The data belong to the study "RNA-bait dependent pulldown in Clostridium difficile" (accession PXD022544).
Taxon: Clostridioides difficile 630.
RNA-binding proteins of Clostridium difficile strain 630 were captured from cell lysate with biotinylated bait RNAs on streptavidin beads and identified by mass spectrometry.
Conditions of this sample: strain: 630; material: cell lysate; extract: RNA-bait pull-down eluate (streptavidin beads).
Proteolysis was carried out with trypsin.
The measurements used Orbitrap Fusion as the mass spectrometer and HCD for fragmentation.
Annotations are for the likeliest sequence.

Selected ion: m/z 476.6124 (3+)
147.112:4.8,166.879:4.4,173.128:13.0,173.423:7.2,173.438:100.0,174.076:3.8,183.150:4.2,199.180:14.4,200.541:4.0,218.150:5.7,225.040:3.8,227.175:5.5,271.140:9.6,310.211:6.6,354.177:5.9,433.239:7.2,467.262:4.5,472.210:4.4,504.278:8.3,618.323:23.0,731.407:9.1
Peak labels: 147.112 y1; 218.150 y2; 433.239 y4; 504.278 y5; 618.323 y6; 731.407 y7; 227.175 b2; 310.211 b3-18; 199.180 a2; 271.140 internal VNG
Call: IITVNGVINASQAK, 0.99
Modifications: none | Monoisotopic mass: 1426.8144 Da | Error: +0.7 ppm | Explained intensity: 38% | Protein's organism: Clostridioides difficile | Measured neutral mass: 1426.815 Da | Order taken from the database: T3-V7, S11-Q12